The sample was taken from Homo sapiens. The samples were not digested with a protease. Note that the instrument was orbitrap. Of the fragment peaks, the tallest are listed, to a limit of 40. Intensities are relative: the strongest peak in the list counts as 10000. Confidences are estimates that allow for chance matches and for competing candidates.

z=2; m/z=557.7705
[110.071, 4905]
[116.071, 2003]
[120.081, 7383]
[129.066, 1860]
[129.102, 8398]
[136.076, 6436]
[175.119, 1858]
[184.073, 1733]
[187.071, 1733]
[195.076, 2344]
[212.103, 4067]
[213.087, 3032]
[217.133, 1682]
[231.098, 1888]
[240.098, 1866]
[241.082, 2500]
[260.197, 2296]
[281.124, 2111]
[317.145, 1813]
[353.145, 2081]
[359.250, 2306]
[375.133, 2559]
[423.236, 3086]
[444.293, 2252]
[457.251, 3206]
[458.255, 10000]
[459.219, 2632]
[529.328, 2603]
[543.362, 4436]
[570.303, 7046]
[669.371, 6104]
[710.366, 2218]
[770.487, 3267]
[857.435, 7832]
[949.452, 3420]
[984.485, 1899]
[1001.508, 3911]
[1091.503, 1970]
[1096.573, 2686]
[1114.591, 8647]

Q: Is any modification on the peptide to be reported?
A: Modifications to report: none.

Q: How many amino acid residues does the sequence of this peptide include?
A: 9 amino acid residues.

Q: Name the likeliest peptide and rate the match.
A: QEGMVFTRF
Reliability: near certain
Lower-ranked matches: none found

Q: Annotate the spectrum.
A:
423.24,y3 +TRF
570.30,y4 +F
669.37,y5 +V
857.44,y7 +GM
949.45,b8
240.10,b2-H2O
241.08,b2-NH3
120.08,immonium F

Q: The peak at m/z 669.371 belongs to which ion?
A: m/z: 669.371 | Ion: y5 | Description: the last 5 residues (VFTRF), charge 1+